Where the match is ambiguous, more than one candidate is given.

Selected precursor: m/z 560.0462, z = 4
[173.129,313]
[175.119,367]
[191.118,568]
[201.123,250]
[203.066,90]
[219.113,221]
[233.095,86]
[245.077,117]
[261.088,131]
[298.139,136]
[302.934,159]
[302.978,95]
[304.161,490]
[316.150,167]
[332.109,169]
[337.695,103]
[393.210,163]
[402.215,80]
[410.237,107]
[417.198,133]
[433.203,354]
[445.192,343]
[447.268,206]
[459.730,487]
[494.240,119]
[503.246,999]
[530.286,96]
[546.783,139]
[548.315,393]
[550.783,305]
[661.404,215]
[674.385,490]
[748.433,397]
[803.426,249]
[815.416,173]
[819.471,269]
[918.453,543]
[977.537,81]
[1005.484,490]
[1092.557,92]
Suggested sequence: AFMESPKQILDSAASLTGSKR, strong
Neutral mass: 2236.156 Da; Residues whose order the peaks leave open: A1-F2, M3-L10, S12-A13, G18-K20
Assigned peaks: 191.12 = a2, 748.43 = y7, 548.32 = y5, 175.12 = y1, 819.47 = y8, 219.11 = b2, 661.40 = y6, 447.27 = y4, 316.15 = int. LDS, 546.78 = y11²⁺, 298.14 = int. LDS-H2O, 410.24 = y8²⁺, 1092.56 = y11, 977.54 = y10

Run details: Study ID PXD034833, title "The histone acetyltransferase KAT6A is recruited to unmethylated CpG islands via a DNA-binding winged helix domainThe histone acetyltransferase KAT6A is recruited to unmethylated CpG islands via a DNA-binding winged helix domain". Organism: Homo sapiens. Conditions of this sample: strain: HEK293; material: cells; extract: FLAG immunoprecipitation. The protease here was trypsin. MS2 spectra: HCD, acquired on Q Exactive HF.